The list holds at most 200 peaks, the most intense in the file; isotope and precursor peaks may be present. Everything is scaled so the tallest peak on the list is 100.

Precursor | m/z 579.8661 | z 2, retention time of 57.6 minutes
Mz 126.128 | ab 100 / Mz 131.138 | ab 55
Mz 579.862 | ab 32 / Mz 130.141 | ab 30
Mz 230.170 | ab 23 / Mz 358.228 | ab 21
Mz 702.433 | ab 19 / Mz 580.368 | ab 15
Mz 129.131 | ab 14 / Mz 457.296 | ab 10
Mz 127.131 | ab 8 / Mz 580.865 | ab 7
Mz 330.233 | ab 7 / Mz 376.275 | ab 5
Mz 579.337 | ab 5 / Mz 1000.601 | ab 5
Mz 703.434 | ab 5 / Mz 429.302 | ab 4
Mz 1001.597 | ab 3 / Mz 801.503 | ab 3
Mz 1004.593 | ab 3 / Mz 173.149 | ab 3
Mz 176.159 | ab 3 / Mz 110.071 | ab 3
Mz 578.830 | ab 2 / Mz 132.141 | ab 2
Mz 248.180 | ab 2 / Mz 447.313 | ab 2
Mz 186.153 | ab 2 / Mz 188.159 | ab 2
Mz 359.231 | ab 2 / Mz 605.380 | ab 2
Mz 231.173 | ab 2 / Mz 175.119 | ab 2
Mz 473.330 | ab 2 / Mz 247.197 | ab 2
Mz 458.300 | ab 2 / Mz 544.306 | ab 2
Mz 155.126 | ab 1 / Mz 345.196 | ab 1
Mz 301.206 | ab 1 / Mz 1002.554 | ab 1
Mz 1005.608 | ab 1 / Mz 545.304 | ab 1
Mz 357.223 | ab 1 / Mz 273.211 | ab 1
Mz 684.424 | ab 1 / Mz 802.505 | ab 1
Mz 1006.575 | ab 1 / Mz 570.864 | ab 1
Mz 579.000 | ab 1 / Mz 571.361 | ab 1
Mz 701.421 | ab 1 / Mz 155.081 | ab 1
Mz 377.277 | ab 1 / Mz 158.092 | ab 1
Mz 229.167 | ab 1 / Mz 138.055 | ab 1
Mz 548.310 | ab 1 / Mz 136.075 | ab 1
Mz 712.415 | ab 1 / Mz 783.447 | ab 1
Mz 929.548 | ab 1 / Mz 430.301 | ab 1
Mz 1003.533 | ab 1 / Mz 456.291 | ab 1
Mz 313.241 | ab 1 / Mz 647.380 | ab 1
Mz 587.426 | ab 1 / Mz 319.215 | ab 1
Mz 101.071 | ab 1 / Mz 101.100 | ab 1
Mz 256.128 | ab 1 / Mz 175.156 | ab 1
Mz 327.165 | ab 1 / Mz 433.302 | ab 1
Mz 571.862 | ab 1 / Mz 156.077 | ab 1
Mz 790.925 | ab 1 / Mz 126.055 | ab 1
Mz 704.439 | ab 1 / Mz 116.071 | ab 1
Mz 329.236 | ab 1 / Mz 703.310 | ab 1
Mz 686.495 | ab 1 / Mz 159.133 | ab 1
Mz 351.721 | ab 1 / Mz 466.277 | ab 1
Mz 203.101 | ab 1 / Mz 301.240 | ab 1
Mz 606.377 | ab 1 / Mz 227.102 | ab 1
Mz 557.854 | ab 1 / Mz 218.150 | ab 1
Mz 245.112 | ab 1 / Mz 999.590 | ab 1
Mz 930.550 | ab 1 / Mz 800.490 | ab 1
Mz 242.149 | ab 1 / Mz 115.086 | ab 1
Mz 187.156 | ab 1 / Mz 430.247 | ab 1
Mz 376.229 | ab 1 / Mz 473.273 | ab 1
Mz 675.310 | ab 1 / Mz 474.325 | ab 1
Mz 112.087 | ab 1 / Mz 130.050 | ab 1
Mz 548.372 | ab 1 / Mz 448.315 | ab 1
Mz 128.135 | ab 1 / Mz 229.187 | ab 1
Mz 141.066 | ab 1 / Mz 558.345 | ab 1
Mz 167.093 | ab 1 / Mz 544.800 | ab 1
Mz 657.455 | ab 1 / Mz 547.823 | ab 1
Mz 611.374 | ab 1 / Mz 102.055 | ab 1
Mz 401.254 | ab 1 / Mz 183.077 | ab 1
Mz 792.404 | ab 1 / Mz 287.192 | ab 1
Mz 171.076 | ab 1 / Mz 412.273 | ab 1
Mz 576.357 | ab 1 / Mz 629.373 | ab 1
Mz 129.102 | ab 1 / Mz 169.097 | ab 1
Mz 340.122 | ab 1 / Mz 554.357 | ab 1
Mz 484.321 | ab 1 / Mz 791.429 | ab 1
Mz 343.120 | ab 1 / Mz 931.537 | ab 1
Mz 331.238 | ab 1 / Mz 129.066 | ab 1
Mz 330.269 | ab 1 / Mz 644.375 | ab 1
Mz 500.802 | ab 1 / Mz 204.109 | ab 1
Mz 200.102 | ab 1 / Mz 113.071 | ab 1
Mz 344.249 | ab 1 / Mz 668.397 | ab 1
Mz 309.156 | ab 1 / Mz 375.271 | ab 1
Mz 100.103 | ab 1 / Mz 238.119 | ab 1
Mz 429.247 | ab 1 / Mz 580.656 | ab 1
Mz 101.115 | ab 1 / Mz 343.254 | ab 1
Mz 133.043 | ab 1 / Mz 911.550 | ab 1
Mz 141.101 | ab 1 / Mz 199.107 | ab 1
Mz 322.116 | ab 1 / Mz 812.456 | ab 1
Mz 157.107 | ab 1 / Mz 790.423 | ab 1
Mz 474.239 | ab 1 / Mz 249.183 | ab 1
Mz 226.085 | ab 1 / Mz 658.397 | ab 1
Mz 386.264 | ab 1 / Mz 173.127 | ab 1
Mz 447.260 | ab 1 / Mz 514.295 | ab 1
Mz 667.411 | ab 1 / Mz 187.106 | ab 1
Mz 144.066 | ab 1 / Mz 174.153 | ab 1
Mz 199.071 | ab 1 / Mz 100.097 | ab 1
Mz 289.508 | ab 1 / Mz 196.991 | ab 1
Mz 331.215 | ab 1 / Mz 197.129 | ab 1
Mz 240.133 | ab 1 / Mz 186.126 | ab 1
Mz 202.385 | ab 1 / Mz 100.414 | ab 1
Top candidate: (tmt)-QVPGTAK(tmt), 95%
Chemical formula: C46[13C]8H93N11[15N]2O14
Bonds covered: 6 of 6
Cleavage: one end was not made by the enzyme
Order not fixed by the main ion series: none
Assigned peaks:
- 126.128: tag reporter
- 131.138: tag reporter
- 579.862: parent++
- 130.141: tag reporter
- 230.170: intact tag
- 358.228: b1+
- 702.433: y5+
- 580.368: parent++ isotope
- 129.131: tag reporter
- 457.296: b2+
- 127.131: tag reporter
- 580.865: parent++ 2nd isotope
- 330.233: a1+
- 376.275: y1+
- 703.434: y5+ isotope
- 429.302: a2+
- 801.503: y6+
- 132.141: tag reporter isotope
- 447.313: y2+
- 359.231: b1+ isotope
- 605.380: y4+
- 231.173: intact tag isotope
- 458.300: b2+ isotope
- 684.424: y5-H2O+
- 802.505: y6+ isotope
- 570.864: parent-H2O++
- 571.361: parent-H2O++ isotope
- 155.081: int. PG
- 377.277: y1+ isotope
- 712.415: b5+
- 783.447: b6+
- 430.301: a2+ isotope
- 101.071: immonium Q
- 256.128: int. PGT
- 327.165: int. PGTA
- 571.862: parent-H2O++ 2nd isotope
- 704.439: y5+ 2nd isotope
- 351.721: y5++
- 448.315: y2+ isotope
- 128.135: tag reporter
- 611.374: b4+
- 401.254: y6++
- 331.238: a1+ isotope
- 238.119: int. PGT-H2O
- 197.129: int. VP

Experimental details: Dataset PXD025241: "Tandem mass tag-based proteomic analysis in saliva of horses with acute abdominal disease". organism=Equus caballus. Sample conditions: material: saliva; mixed conditions: acute abdominal disease and healthy horses with pooled internal standard. Proteolysis was carried out with trypsin. These spectra were measured on Q Exactive Plus.